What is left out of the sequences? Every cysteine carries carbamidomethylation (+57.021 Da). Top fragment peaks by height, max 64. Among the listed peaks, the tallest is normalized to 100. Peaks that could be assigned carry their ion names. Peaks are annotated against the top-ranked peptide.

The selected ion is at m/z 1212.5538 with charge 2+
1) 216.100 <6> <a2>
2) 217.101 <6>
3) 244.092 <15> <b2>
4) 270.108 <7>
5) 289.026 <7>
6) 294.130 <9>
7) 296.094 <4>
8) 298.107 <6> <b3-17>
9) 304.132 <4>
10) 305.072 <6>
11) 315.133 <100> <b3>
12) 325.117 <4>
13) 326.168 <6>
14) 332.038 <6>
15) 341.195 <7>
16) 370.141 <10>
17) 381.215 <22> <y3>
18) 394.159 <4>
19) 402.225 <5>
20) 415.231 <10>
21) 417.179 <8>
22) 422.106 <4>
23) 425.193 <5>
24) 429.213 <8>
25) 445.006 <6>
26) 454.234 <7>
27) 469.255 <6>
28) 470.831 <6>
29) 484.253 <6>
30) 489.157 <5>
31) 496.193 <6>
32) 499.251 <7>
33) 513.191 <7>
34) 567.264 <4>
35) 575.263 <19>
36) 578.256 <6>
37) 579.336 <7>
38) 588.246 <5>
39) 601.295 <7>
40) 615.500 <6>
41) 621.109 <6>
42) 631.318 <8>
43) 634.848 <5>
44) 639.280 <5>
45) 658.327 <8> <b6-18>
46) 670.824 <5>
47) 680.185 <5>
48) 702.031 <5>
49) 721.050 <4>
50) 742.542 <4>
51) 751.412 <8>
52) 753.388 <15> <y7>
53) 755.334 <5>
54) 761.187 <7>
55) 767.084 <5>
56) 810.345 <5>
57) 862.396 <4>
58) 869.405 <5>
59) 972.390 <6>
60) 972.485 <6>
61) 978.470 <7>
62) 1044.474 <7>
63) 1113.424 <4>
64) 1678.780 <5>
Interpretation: NEALFTANDAEYNFAADVSYAK (confidence 60%); else something else (confidence 40%)
Measured neutral mass: 2423.093 Da

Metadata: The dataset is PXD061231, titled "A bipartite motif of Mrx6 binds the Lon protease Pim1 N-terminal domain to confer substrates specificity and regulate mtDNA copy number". Source species: Saccharomyces cerevisiae. Sample details: material: mitochondria. The digest was prepared with trypsin. Acquisition was done on impact II. The software merged each recognised isotope cluster into one peak at charge 1.